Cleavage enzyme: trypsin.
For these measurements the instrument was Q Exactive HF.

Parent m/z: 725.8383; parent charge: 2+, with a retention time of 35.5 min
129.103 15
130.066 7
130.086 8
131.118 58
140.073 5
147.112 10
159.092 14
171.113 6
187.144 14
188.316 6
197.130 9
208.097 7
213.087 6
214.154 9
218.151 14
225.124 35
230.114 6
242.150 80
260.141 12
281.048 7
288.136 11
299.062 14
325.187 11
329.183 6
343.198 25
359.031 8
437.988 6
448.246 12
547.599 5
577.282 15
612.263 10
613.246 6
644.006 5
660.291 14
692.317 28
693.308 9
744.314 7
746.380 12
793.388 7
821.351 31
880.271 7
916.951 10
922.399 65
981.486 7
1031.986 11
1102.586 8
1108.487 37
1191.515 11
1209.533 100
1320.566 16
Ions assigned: y1 +K 147.112, y2 +A 218.151, y4 +TE 448.246, y5 +E 577.282, y6 +D 692.317, y7 +E 821.351, y8 +T 922.399, y9 +W 1108.487, y10 +T 1209.533, b2 +IQ 242.150, b3 +T 343.198, y1-H2O 129.103, y1-NH3 130.086, y3-H2O 329.183, y10-H2O 1191.515, y11-NH3 1320.566, y11-H2O++ 660.291, b2-NH3 225.124, b3-H2O 325.187, a2 214.154, int. QT 230.114, int. TW-CO 260.141, int. TW 288.136, immonium W 159.092
Top candidate: IQTWTEDETEAK - high
Modifications: none; Molecular formula: C62H95N15O25; Theoretical neutral mass: 1449.6624 Da; Matched intensity: 70%; Backbone bonds with an ion: 9 of 11